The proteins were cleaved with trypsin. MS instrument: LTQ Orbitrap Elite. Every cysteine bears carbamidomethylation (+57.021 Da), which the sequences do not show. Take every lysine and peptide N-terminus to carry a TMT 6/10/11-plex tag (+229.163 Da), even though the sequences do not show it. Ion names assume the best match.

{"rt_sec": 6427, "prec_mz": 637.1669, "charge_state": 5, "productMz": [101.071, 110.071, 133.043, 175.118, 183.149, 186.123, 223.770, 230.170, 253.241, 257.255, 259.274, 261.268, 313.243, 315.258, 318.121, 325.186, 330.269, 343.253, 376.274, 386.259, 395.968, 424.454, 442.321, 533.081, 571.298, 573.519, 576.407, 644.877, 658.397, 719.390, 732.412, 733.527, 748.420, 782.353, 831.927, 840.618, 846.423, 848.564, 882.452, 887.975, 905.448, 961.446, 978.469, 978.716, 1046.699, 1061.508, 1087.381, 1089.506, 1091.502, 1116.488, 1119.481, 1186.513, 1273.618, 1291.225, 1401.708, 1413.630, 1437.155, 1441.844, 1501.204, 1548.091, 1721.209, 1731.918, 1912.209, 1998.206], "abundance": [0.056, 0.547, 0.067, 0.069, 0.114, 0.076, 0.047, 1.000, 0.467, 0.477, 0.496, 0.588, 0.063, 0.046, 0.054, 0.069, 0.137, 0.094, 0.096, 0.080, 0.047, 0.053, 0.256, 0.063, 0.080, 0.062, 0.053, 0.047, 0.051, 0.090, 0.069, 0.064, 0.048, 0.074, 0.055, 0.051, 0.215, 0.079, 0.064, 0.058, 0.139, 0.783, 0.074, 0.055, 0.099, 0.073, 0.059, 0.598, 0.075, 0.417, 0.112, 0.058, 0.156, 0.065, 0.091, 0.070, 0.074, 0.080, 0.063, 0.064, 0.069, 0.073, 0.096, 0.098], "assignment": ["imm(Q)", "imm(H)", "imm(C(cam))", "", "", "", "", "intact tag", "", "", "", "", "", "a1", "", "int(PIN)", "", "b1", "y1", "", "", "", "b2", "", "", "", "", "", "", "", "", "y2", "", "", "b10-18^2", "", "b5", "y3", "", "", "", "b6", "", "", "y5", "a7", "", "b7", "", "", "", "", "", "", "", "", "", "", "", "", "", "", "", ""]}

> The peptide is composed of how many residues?
The peptide is 19 residues long.

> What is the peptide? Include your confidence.
1. IVCEDDQHKPINVEVVDKK, 0.99